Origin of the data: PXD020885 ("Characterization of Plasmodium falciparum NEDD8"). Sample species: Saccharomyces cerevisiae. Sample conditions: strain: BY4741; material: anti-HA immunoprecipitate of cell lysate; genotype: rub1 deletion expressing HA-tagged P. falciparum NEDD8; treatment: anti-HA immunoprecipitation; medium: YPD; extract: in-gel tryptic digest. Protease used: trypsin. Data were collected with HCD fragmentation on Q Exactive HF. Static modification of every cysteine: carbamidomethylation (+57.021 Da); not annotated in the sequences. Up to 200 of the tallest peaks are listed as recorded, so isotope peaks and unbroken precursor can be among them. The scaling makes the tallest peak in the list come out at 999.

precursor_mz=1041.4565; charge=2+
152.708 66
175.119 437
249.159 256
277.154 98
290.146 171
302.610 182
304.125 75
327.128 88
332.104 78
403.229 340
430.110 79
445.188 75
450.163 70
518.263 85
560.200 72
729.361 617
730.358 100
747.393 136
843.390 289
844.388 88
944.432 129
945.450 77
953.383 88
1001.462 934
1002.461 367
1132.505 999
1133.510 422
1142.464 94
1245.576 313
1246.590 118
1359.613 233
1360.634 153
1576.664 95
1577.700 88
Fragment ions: y10 = 1132.51, y9 = 1001.46, y6 = 729.36, y1 = 175.12, y10 M+1 = 1133.51, y9 M+1 = 1002.46, y3 = 403.23, y11 = 1245.58, y7 = 843.39, a2 = 249.16, y12 = 1359.61, y2 = 290.15, y8 = 944.43, y6 M+1 = 730.36, b2 = 277.15, y14 = 1576.66, y7 M+1 = 844.39, int(PND) = 327.13, y4 = 518.26, int(NGC) = 332.10, int(GCNI) = 445.19, int(YDNG) = 450.16
Putative peptide: LYDNGCNIMGTNPNDIDR
Confidence: high
Other possibilities: none close
PTMs: only the fixed ones
Elemental formula: C84H132N26O32S2
Monoisotopic mass: 2080.8942 Da
Precursor mass error: +2.0 ppm
Source protein: Carbamoyl phosphate synthase arginine-specific large chain (CPA2, P03965)
Residues: 673-690
Measured neutral mass: 2080.898 Da
Order not fixed by the main ion series: L1-Y2, D3-N4, G5-C6, P13-N14